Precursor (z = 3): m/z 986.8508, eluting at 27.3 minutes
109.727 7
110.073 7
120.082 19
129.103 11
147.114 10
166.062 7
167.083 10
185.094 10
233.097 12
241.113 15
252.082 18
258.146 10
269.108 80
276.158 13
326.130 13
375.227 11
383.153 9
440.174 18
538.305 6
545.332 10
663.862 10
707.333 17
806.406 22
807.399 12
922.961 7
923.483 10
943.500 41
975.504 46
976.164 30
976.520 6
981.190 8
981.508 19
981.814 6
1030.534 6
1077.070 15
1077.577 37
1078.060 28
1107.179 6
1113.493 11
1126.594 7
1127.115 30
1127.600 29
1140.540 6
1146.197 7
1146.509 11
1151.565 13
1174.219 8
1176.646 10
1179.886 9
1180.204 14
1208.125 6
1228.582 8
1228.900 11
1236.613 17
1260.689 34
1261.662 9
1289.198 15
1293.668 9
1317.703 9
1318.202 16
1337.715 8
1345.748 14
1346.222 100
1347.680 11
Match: MHGGGPAVVPGRPIPEEYVNENLGLVEK, probability 90%
PTMs: none | Monoisotopic mass: 2957.5069 Da | Intensity explained: 30% | Backbone bonds with an ion: 12 of 27 | Taxon: Acididesulfobacillus acetoxydans | Observed mass: 2957.531 Da | Stretches of unproven order: M1-H2, P6-V8, P10-I14, P15-Y18, V19-L23, G24-L25
Explained peaks:
109.727 7 ?
110.073 7 H immonium
120.082 19 ?
129.103 11 y1-H2O
147.114 10 y1
166.062 7 ?
167.083 10 ?
185.094 10 ?
233.097 12 ?
241.113 15 a2
252.082 18 ?
258.146 10 y2-H2O
269.108 80 b2
276.158 13 y2
326.130 13 b3
375.227 11 y3
383.153 9 b4
440.174 18 b5
538.305 6 ?
545.332 10 y5
663.862 10 b14 2+
707.333 17 b8
806.406 22 b9
807.399 12 ?
922.961 7 b18 2+
923.483 10 ?
943.500 41 ?
975.504 46 ?
976.164 30 ?
976.520 6 ?
981.190 8 ?
981.508 19 ?
981.814 6 ?
1030.534 6 ?
1077.070 15 y19 2+
1077.577 37 y19 2+ 13C
1078.060 28 ?
1107.179 6 ?
1113.493 11 ?
1126.594 7 ?
1127.115 30 ?
1127.600 29 ?
1140.540 6 ?
1146.197 7 ?
1146.509 11 ?
1151.565 13 ?
1174.219 8 ?
1176.646 10 ?
1179.886 9 ?
1180.204 14 ?
1208.125 6 ?
1228.582 8 ?
1228.900 11 ?
1236.613 17 ?
1260.689 34 ?
1261.662 9 ?
1289.198 15 ?
1293.668 9 ?
1317.703 9 ?
1318.202 16 ?
1337.715 8 ?
1345.748 14 ?
1346.222 100 ?
1347.680 11 ?

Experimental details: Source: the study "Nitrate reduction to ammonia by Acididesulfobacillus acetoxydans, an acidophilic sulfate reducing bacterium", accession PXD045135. The material is from Acididesulfobacillus acetoxydans. Recorded for this sample: strain: DSM 29876; material: cells; medium: anoxic basal medium with glycerol and yeast extract; time: mid-exponential phase; treatment: sulfate as electron acceptor (20 mM sulfate). The sample was digested using trypsin. Tandem mass spectra were obtained on Orbitrap Exploris 480 by means of HCD fragmentation.